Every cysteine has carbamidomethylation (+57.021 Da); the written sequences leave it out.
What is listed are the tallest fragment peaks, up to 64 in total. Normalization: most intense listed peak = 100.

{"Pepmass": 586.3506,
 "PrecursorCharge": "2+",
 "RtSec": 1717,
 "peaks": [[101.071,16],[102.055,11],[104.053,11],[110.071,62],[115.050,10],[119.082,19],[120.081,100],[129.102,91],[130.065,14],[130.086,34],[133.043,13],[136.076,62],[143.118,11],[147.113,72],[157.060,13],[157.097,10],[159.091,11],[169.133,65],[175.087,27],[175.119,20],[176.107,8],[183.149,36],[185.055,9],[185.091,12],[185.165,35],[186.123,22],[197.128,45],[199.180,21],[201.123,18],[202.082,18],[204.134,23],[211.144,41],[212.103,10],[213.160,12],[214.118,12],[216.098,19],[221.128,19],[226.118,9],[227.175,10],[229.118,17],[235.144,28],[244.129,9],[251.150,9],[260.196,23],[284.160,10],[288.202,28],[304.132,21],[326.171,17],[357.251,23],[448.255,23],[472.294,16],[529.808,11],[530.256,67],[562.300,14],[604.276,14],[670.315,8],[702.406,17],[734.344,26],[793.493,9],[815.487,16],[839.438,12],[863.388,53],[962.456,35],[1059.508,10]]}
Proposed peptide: LDKLEEAIIK
Estimated probability: 90%
Mods: none
Elemental formula: C53H94N12O17
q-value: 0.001
Residues whose order the peaks leave open: E5-I8
Matched peaks: 147.11: y1, 260.20: y2, 702.41: y6, 815.49: y7, 472.29: y8^2, 529.81: y9^2, 229.12: b2, 129.10: y1-18, 130.09: y1-17, 201.12: a2, 102.06: imm E

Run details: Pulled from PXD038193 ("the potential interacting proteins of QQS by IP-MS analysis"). Species sampled: Arabidopsis thaliana. Recorded for this sample: material: anthers; time: flower stage 12-15; genotype: wild type; extract: anti-FLAG immunoprecipitation. The enzyme used for digestion was trypsin. Which instrument and fragmentation? LTQ and HCD.